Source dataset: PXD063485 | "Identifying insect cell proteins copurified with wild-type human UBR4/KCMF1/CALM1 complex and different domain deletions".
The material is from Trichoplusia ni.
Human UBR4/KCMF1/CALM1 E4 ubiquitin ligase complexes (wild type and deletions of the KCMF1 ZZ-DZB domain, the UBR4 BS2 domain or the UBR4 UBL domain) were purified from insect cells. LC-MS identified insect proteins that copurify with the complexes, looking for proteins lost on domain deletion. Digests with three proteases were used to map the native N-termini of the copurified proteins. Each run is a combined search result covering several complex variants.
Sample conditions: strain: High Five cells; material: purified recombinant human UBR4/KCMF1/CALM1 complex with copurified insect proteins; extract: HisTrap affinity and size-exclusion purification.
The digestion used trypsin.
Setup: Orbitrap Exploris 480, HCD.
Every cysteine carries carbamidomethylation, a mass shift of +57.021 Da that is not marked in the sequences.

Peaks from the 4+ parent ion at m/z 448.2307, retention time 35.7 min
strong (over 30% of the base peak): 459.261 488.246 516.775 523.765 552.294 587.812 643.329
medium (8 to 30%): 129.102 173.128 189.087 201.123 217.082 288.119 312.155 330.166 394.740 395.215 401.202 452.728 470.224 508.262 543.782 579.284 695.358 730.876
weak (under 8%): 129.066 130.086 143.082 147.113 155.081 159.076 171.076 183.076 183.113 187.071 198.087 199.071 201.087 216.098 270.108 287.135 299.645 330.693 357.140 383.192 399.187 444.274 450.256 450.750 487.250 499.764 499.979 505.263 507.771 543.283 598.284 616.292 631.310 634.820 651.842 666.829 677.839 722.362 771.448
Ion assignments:
147.113	y1
394.740	y6^2
459.261	y7^2
516.775	y8^2
552.294	y9^2
587.812	y10^2
651.842	y11^2
695.358	y12^2
730.876	y13^2
201.123	b2
330.166	b3
401.202	b4
616.292	b6
129.102	y1-H2O
130.086	y1-NH3
771.448	y6-NH3
450.256	y7-H2O^2
450.750	y7-NH3^2
507.771	y8-H2O^2
508.262	y8-NH3^2
543.283	y9-H2O^2
543.782	y9-NH3^2
643.329	y11-NH3^2
722.362	y13-NH3^2
183.113	b2-H2O
312.155	b3-H2O
383.192	b4-H2O
470.224	b5-H2O
598.284	b6-H2O
173.128	a2
143.082	int(AA)
159.076	int(AS)
183.076	int(EA-H2O)
187.071	int(AD)
189.087	int(SE-CO)
198.087	int(SQ-H2O)
199.071	int(SE-H2O)
201.087	int(EA)
216.098	int(SQ)
217.082	int(SE)
270.108	int(SEA-H2O)
287.135	int(ASQ)
288.119	int(SEA)
Ranking:
#1 LSEASQAADESERIRK [firm]
Chemical formula: C72H124N24O29 | Theoretical neutral mass: 1788.8966 Da | Precursor error: -1.6 ppm | Backbone bonds with an ion: 10 of 15 | Protein: Tropomyosin-2 isoform X5 (LOC113503341, A0A7E5WJY4) | Protein's organism: Trichoplusia ni | Observed mass: 1788.894 Da | Stretches of unproven order: L1-S2, S11-R15